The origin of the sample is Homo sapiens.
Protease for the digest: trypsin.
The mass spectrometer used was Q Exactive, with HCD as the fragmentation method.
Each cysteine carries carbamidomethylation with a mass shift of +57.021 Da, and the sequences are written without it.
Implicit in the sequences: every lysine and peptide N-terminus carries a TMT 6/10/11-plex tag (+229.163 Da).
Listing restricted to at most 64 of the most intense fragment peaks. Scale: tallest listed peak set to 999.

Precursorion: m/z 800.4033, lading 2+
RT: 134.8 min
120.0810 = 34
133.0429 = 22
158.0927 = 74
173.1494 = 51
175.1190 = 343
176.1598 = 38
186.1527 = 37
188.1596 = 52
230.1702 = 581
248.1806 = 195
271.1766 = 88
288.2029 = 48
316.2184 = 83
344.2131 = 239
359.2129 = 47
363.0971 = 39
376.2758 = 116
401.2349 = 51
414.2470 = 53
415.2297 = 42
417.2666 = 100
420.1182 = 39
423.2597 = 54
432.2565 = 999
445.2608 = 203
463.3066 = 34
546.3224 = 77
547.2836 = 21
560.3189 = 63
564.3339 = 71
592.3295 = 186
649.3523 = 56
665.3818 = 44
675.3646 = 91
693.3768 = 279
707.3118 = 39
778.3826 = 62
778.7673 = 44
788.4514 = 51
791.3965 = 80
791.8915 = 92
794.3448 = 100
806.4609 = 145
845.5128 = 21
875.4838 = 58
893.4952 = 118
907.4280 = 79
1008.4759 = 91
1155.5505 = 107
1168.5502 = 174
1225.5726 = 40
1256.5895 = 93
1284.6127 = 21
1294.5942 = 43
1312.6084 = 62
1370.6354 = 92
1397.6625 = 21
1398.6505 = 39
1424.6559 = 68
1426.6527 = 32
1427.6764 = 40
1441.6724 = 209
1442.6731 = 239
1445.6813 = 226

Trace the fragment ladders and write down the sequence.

Precursor at m/z 800.4033 and 2+, hence neutral mass 1598.792 Da.

The y series goes from the C-terminus, and its starting value is water plus a proton (19.018):
y1 175.1190: +156.1012 = R
y2 288.2029: +113.0839 = L/I
y4 432.2565: +144.0536 = a mass that would fit G + S
y5 547.2836: +115.0271 = D
y6 707.3118: +160.0282 = C(+57.02)
y7 794.3448: +87.0330 = S
y8 907.4280: +113.0832 = L/I
y9 1008.4759: +101.0479 = T
y10 1155.5505: +147.0746 = F
y11 1256.5895: +101.0390 = T
Taking the last y ion from MH+ leaves 343.21 = N with the terminal +229.16

For the b series, read from the N-terminus and start from a proton (1.007):
b1 344.2131: +343.2058 = N with the terminal +229.16
b2 445.2608: +101.0477 = T
b3 592.3295: +147.0687 = F
b4 693.3768: +101.0473 = T
b5 806.4609: +113.0841 = L/I
b6 893.4952: +87.0343 = S
b8 1168.5502: +275.0550 = a mass that would fit C(+57.02) + D
b9 1225.5726: +57.0224 = G
b10 1312.6084: +87.0358 = S
What is left from the last b ion to MH+ less water: 269.18 = a mass that would fit L/I + R

Result: NTFTLSCDGSLR, 1598.793 Da (calculated). The steps do not tell L from I, so the letters chosen there are not shown by the ladders.

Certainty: confident
Annotation:
| m/z | ion |
|---|---|
| 175.1190 | y1 |
| 288.2029 | y2 |
| 432.2565 | y4 |
| 547.2836 | y5 |
| 707.3118 | y6 |
| 794.3448 | y7 |
| 907.4280 | y8 |
| 1008.4759 | y9 |
| 1155.5505 | y10 |
| 1256.5895 | y11 |
| 344.2131 | b1 |
| 445.2608 | b2 |
| 592.3295 | b3 |
| 693.3768 | b4 |
| 806.4609 | b5 |
| 893.4952 | b6 |
| 1168.5502 | b8 |
| 1225.5726 | b9 |
| 1312.6084 | b10 |
| 158.0927 | y1-17 |
| 271.1766 | y2-17 |
| 414.2470 | y4-18 |
| 415.2297 | y4-17 |
| 675.3646 | b4-18 |
| 788.4514 | b5-18 |
| 875.4838 | b6-18 |
| 1294.5942 | b10-18 |
| 316.2184 | a1 |
| 417.2666 | a2 |
| 564.3339 | a3 |
| 665.3818 | a4 |
| 1284.6127 | a10 |
| 791.3965 | prec-18^2 |
| 791.8915 | prec-17^2 |
| 363.0971 | internal SCD |
| 420.1182 | internal SCDG |
| 120.0810 | immonium F |
| 133.0429 | immonium C(cam) |
| 230.1702 | tag ion |